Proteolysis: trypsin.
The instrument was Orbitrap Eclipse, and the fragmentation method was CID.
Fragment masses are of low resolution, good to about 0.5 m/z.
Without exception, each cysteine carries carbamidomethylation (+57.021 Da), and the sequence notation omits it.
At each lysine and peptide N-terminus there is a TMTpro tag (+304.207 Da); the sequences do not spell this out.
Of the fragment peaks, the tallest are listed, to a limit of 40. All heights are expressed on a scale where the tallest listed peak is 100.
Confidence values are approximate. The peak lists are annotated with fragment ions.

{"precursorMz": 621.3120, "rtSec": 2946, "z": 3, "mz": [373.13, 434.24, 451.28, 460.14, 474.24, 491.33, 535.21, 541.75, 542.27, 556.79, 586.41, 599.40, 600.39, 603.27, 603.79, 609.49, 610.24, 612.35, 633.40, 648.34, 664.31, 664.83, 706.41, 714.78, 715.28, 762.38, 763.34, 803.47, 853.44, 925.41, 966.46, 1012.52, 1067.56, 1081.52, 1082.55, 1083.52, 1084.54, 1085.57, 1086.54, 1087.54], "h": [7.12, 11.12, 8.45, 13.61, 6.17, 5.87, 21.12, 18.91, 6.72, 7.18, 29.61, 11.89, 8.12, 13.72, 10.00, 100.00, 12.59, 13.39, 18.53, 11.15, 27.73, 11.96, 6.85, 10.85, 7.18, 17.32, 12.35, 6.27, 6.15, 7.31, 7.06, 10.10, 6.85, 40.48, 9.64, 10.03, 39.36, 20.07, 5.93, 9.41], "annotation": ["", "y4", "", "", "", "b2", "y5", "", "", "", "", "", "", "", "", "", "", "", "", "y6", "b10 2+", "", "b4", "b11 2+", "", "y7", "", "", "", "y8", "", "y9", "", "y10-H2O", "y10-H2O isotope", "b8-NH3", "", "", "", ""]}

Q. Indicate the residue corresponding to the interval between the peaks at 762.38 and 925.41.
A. Gap of 163.03 observed, consistent with residue mass 163.06 for tyrosine (Y).

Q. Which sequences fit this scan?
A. SVQSGSSYNLTDSGR, probability 0.99

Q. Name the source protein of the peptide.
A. Neutral metalloproteinase (KY5_5586c, A0A291QGJ2), residues 243 to 257.